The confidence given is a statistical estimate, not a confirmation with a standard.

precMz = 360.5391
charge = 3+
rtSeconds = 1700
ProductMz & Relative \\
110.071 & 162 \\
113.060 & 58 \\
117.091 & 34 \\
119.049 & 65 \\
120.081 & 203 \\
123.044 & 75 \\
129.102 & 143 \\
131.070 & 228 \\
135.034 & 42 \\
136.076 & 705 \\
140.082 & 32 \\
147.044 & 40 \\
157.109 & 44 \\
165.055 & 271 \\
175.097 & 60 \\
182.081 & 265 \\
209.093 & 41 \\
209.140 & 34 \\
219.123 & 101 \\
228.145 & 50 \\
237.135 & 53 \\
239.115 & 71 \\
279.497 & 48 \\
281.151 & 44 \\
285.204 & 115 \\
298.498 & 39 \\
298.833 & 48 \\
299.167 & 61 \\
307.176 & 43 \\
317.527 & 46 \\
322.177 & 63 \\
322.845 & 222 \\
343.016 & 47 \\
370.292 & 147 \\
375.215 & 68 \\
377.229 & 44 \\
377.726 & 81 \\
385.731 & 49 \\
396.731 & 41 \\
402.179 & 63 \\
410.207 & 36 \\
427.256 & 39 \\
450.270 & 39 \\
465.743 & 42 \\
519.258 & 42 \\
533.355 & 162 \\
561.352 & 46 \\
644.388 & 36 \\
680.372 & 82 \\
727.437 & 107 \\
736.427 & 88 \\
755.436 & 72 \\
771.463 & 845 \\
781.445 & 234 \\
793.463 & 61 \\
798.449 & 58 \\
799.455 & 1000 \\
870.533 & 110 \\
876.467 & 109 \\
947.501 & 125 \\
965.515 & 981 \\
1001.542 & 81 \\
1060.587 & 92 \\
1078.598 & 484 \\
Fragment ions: 182.081: y1+; 281.151: y2+; 519.258: y4+; 285.204: b2+; 561.352: b4+; 799.455: b6+; 644.388: b5-H2O+; 781.445: b6-H2O+; 370.292: a3+; 533.355: a4+; 771.463: a6+; 402.179: internal YTH; 110.071: imm. H; 136.076: imm. Y
Candidate: RKIYTHVY (confidence 0.98)
Mods: none
Chemical formula: C51H78N14O12
Precursor mass error: +2.9 ppm
Explained intensity: 43%
Cleavages seen: 4 of 7
From protein: GPI inositol-deacylase (PGAP1, Q75T13)
Position in protein: 378-385
Organism: Homo sapiens

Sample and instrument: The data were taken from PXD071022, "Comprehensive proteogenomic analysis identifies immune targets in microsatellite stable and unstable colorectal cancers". The sample was prepared from Homo sapiens. Sample conditions: material: primary tumor tissue (colon); clinical group: colorectal adenocarcinoma; extract: HLA class I peptides (W6/32 immunoprecipitation). Which protease was used? None; the peptides were measured undigested. MS used: Orbitrap Ascend.